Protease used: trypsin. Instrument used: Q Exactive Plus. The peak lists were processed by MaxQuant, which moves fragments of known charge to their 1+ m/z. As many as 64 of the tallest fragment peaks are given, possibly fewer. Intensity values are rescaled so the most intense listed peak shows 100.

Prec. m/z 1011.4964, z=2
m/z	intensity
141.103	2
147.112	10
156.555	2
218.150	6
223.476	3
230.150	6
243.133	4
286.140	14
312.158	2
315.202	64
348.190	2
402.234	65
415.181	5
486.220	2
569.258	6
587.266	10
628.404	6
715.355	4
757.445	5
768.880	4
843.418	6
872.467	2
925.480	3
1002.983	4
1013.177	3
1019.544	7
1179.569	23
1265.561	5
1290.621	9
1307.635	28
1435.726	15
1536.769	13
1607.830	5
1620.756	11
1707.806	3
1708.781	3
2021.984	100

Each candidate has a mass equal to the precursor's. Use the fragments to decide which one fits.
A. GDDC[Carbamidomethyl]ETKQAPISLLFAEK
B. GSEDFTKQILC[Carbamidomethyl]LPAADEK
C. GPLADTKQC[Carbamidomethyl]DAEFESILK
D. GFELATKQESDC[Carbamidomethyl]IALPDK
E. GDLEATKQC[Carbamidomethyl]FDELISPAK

Answer: E

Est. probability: 0.99
Assignments: 147.112 -> y1, 218.150 -> y2, 230.150 -> int(TK), 243.133 -> int(LE), 286.140 -> b3, 315.202 -> y3, 402.234 -> y4, 415.181 -> b4, 486.220 -> b5, 569.258 -> b6-H2O, 587.266 -> b6, 628.404 -> y6, 715.355 -> b7, 757.445 -> y7, 768.880 -> y13²⁺, 843.418 -> b8, 872.467 -> y8, 925.480 -> y16²⁺, 1002.983 -> p-NH3²⁺, 1019.544 -> y9, 1179.569 -> y10, 1265.561 -> b11, 1290.621 -> y11-NH3, 1307.635 -> y11, 1435.726 -> y12, 1536.769 -> y13, 1607.830 -> y14, 1620.756 -> b14, 1707.806 -> b15, 2021.984 -> p